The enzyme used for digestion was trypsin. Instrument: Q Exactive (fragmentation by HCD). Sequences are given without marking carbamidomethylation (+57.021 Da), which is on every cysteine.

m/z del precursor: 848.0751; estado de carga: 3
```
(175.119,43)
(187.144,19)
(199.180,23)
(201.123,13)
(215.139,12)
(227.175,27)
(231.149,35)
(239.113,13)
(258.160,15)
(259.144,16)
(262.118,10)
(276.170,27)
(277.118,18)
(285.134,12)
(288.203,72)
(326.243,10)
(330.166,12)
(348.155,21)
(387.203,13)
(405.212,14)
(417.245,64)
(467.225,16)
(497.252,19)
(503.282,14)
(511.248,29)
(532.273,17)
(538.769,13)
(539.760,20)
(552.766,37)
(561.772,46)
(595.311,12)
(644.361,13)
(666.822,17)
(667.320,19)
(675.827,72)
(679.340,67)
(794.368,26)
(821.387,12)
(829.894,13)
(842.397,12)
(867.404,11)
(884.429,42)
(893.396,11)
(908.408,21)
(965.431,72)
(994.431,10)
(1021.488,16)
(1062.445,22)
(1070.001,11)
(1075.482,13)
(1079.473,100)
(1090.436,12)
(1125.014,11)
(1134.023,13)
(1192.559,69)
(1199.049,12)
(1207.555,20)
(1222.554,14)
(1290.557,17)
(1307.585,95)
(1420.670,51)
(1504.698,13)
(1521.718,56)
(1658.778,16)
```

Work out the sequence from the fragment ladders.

The neutral mass of the precursor (m/z 848.0751, 3+) is 2541.203 Da.

The y series is read from the C-terminus and starts from water plus a proton (19.018):
y1 175.119: +156.101 = R
y2 288.203: +113.084 = L/I
y3 417.245: +129.042 = E
y4 532.273: +115.028 = D
y5 679.340: +147.067 = F
y6 794.368: +115.028 = D
y7 908.408: +114.040 = N
y8 965.431: +57.023 = G
y9 1079.473: +114.042 = N
y10 1192.559: +113.086 = L/I
y11 1307.585: +115.026 = D
y12 1420.670: +113.085 = L/I
y13 1521.718: +101.048 = T
y14 1658.778: +137.060 = H
Spacing between the final y ion and MH+: 883.43 = residues left unassigned

Stepping through the b ions from the N-terminus, beginning from a proton (1.007):
b2 276.170: +275.163 = maybe F + K; order not shown
b3 405.212: +129.042 = E
b 884.429: +479.217 = residues left unassigned
b 1021.488: +137.059 = H

So far the sequence reads [gap 275.163]E[gap 479.217]HTLDLNGNDFDELR, with masses in place of the unread parts. I and L are not distinguished.

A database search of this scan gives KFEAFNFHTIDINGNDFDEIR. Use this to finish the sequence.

KF accounts for the 275.163 gap (calc. 275.163).
AFNF accounts for the 479.217 gap (calc. 479.217).
Whole peptide: calculated 2541.192 Da, measured 2541.203.

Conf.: 99%
Ions assigned:
175.119 y1
187.144 internal TI-CO
215.139 internal TI
239.113 internal HT
258.160 b2-H2O
259.144 b2-NH3
262.118 internal FN
276.170 b2
277.118 internal FE
285.134 internal FH
288.203 y2
330.166 internal TID
348.155 internal FEA
387.203 b3-H2O
405.212 b3
417.245 y3
467.225 internal HTID
511.248 b8²⁺
532.273 y4
552.766 b9-H2O²⁺
561.772 b9²⁺
666.822 b11-H2O²⁺
667.320 b11-NH3²⁺
675.827 b11²⁺
679.340 y5
794.368 y6
829.894 y14²⁺
842.397 p-NH3³⁺
867.404 b7-NH3
884.429 b7
908.408 y7
965.431 y8
1021.488 b8
1062.445 y9-NH3
1079.473 y9
1125.014 y19-H2O²⁺
1134.023 y19²⁺
1192.559 y10
1199.049 y20-NH3²⁺
1207.555 y20²⁺
1290.557 y11-NH3
1307.585 y11
1420.670 y12
1504.698 y13-NH3
1521.718 y13
1658.778 y14